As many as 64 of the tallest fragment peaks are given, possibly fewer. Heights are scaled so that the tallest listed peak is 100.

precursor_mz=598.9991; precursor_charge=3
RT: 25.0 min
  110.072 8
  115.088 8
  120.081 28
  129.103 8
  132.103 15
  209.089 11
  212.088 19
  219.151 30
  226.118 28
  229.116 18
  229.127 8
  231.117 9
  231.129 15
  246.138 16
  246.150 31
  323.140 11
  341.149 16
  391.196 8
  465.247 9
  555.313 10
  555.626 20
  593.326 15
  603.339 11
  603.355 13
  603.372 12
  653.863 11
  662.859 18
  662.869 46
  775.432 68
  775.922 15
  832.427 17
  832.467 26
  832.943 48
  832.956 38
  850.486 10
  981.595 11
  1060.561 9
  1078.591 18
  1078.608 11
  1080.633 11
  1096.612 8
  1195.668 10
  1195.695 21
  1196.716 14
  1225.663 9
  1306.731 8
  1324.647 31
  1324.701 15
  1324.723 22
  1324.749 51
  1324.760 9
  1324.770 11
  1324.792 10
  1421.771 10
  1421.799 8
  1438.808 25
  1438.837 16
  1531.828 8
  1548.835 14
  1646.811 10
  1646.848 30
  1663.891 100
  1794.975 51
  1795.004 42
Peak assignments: 1663.891 (b14), 775.432 (b13^2), 1794.975 (parent), 662.869 (b11^2), 246.150 (y2), 219.151 (a2), 1646.848 (b14-NH3), 226.118 (PQ internal), 120.081 (Imm-F), 1324.723 (b11), 1195.695 (b10), 229.116 (y2-NH3), 832.427 (b14^2), 132.103 (y1), 593.326 (parent-NH3^3), 775.922 (b13^2+i), 1548.835 (y13), 1196.716 (b10+i), 603.355 (b5), 981.595 (b8), 1080.633 (b9), 653.863 (b11-H2O^2), 850.486 (b7-H2O), 1421.771 (b12), 465.247 (HLVD internal), 391.196 (FDK internal), 1306.731 (b11-H2O), 110.072 (Imm-H), 229.127 (b2-H2O), 1531.828 (b13-H2O)
Interpretation: VFDKLKHLVDEPQNL
Confidence: 0.99
Formula: C82H131N21O24 | Calculated mass: 1793.9676 Da | Matched intensity: 54% | Cleavages seen: 9 of 14 | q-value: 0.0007 | Source protein: Albumin (ALB, P02769) | Taxon: Bos taurus | Residues whose order the peaks leave open: V1-F2, D3-L5, K6-L8

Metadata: The biological material was derived from Homo sapiens. The peptides went into the measurement without being digested by a protease. Instrument: TripleTOF 5600.